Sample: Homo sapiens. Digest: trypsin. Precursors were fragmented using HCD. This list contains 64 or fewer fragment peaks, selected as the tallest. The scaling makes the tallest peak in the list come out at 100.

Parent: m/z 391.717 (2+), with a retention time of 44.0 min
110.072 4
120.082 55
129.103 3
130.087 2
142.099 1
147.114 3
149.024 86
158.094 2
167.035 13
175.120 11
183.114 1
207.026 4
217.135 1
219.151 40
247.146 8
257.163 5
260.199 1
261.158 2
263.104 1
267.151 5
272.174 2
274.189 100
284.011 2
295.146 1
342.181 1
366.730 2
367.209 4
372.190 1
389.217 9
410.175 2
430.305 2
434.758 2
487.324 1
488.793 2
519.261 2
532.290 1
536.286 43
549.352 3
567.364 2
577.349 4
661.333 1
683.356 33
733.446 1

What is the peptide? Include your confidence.
1. VFFDVR | firm

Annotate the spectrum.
{"y_1": 175.12, "y_2": 274.19, "y_3": 389.22, "y_4": 536.29, "y_5": 683.36, "y_5++": 342.18, "b_2": 247.15, "y_1-NH3": 158.09, "y_2-NH3": 257.16, "y_3-NH3": 372.19, "y_4-NH3": 519.26, "a_2": 219.15, "int(FD)": 263.10, "int(FF-CO)": 267.15, "int(FF)": 295.15, "int(FFD)": 410.18, "imm(F)": 120.08}

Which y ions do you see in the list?
y1, y2, y3, y4 and y5.